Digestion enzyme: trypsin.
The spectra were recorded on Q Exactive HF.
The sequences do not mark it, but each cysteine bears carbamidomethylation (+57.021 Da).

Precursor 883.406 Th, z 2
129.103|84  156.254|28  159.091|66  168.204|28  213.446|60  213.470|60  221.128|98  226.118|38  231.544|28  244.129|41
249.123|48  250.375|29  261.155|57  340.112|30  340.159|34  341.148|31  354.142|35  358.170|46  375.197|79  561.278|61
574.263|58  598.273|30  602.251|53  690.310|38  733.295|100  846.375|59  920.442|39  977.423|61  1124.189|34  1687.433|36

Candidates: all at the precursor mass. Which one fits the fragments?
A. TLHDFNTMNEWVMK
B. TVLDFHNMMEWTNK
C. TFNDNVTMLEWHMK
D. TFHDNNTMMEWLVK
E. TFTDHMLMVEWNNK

TFTDHMLMVEWNNK, labeled E. Matching b and y ions: 1 for A, 1 for B, 1 for C, 1 for D and 10 for E.

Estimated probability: 99%
Peak labels:
261.155 y2
375.197 y3
561.278 y4
690.310 y5
920.442 y7
249.123 b2
602.251 b5
733.295 b6
846.375 b7
977.423 b8
129.103 y1-H2O
244.129 y2-NH3
358.170 y3-NH3
574.263 y9-NH3++
221.128 a2
354.142 internal-TDH
159.091 immonium W